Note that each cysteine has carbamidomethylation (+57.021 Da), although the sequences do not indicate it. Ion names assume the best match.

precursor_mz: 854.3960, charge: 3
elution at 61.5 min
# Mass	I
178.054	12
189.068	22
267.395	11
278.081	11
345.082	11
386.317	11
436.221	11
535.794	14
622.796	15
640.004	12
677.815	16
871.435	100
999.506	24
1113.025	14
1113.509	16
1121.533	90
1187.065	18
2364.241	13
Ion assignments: 189.07 [b2] | 436.22 [y7²⁺] | 871.44 [y7] | 1113.03 [y18-NH3²⁺] | 1121.53 [y18²⁺] | 1187.07 [y19²⁺]
Assignment: GMMPQYDRQAQQQQPQQQSQR
Match probability: 0.60

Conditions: The study covers Leishmania tarentolae and Trypanosoma cruzi cruzi. The protein sample was treated with trypsin for digestion. The instrument was Q Exactive.